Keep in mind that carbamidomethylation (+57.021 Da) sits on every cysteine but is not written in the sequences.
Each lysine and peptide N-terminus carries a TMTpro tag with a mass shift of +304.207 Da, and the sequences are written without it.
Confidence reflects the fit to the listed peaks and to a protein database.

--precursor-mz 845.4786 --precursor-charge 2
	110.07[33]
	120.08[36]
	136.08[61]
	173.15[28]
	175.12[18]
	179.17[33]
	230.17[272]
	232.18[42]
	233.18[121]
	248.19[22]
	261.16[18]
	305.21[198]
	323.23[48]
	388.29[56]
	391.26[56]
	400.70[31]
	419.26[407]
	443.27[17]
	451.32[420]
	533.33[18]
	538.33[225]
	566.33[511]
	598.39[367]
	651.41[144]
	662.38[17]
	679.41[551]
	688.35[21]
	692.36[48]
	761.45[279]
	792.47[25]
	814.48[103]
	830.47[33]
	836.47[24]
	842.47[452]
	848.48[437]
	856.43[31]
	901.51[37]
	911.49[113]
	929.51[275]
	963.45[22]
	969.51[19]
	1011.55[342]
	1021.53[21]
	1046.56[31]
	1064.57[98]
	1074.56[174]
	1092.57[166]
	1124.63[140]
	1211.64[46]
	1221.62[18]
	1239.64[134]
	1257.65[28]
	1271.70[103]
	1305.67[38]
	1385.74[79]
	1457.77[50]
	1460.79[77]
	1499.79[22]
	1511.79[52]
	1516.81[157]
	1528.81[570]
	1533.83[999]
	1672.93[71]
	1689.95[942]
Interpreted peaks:
451.32,y1
598.39,y2
761.45,y3
848.48,y4
1011.55,y5
1124.63,y6
1271.70,y7
419.26,b1
566.33,b2
679.41,b3
842.47,b4
929.51,b5
1092.57,b6
1239.64,b7
830.47,y4-H2O
662.38,b3-NH3
911.49,b5-H2O
1074.56,b6-H2O
1221.62,b7-H2O
391.26,a1
538.33,a2
651.41,a3
814.48,a4
901.51,a5
1064.57,a6
1211.64,a7
836.47,p-H2O++
1689.95,p
261.16,int FL
120.08,F immonium
136.08,Y immonium
305.21,intact tag
Top candidate: NFLYSYFK
Certainty: very strong
Mods: only the fixed ones | Formula: C71[13C]14H122N12[15N]4O19 | Monoisotopic mass: 1688.9423 Da | Mass error: +0.2 ppm | Intensity explained: 69% | Protein match: Leukotriene A(4) hydrolase (LTA4H, A0A9F2WK90) | Location: 425-432 | Neutral mass: 1688.943 Da | Stretches of unproven order: none

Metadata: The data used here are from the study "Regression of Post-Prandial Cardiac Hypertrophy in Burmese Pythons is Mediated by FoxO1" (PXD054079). Species sampled: Python bivittatus. The sample: material: heart ventricle tissue; mixed: pooled feeding timepoints (TMT multiplex). enzyme=trypsin. Mass spectrometer: Q Exactive HF-X. Processing: isotope clusters collapsed and converted to charge 1; other peaks left as measured.